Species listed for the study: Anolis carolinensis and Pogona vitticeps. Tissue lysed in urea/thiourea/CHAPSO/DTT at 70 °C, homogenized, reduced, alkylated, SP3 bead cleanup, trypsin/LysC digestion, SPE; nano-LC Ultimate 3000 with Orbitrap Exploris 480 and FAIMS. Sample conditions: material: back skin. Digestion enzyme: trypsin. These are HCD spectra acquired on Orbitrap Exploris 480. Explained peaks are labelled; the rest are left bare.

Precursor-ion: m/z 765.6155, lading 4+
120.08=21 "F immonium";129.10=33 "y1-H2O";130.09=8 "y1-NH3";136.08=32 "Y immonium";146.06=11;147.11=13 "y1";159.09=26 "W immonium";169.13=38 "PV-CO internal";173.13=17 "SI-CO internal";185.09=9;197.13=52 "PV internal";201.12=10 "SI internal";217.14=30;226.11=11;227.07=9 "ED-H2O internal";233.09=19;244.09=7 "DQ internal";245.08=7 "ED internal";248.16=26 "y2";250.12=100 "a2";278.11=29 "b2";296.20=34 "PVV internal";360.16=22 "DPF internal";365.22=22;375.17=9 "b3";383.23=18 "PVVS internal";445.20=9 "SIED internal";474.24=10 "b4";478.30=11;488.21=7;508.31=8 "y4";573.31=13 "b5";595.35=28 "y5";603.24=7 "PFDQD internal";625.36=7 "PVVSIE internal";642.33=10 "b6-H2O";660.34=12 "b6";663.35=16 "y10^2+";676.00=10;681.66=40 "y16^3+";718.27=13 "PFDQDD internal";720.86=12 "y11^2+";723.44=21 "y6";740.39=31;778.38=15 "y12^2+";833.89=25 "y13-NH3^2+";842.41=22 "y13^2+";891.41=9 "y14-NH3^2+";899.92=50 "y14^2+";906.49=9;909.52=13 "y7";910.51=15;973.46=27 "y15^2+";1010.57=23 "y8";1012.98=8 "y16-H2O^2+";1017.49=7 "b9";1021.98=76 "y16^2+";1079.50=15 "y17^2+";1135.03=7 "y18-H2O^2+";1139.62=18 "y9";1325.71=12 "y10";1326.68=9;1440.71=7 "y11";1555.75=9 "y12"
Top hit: NYPVVSIEDPFDQDDWETWKSFLTK - very high
Elemental formula: C142H199N31O45; Precursor error: +3.0 ppm; Intensity explained: 85%; Cleavages seen: 21 of 24; Species: Pogona vitticeps; Neutral mass: 3058.433 Da